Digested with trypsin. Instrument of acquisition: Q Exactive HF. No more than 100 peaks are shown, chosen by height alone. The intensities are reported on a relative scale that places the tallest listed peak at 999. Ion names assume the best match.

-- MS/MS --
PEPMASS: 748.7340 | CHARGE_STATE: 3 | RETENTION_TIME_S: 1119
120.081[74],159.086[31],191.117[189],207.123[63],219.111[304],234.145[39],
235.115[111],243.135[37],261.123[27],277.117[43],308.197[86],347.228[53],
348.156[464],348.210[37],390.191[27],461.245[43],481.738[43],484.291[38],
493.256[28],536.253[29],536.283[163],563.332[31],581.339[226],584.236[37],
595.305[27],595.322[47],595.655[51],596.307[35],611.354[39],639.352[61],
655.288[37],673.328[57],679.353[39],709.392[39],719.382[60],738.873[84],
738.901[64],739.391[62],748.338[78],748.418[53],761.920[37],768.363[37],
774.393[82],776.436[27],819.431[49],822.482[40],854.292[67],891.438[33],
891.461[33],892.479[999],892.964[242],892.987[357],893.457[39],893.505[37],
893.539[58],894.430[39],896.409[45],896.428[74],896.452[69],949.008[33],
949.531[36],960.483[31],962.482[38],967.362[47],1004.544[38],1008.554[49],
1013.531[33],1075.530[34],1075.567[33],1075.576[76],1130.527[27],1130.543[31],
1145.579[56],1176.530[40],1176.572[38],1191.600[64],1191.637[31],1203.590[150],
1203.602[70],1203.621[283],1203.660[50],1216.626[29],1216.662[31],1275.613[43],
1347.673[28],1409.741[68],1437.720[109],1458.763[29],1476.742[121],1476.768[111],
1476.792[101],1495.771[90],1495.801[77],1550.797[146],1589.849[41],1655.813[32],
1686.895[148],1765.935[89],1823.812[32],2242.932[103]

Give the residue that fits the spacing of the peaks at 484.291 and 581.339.
gap=97.048; residue=proline (P); residue mass=97.053

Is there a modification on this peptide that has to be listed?
None.

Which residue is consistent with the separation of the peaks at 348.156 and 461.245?
A residue mass of 113.084, that of leucine or isoleucine (L/I), matches the observed gap of 113.089.

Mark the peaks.
120.081: Imm-F
191.117: a2+
219.111: b2+
234.145: y2+
243.135: int. EL
261.123: int. PY
277.117: int. FE
308.197: int. LPP
347.228: y3+
348.156: b3+
461.245: b4+
484.291: y4+
563.332: y5-H2O+
581.339: y5+
639.352: int. PPLPYA
679.353: int. PLPYAH
709.392: y6+
738.873: y13++
822.482: y7+
892.479: y16++
892.987: y16++ 13C
893.505: y8+
949.008: y17++
1004.544: y18-H2O++
1008.554: y9+
1013.531: y18++
1216.626: y11+
1458.763: y13-H2O+
1476.768: y13+
1589.849: y14+
1686.895: y15+
1765.935: y16-H2O+

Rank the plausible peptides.
AFELPPLPYAHDALQPHISK 99%

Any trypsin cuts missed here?
There are none.

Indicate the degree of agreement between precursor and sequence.
Compared with the calculated m/z (748.7319), the error amounts to +2.8 ppm.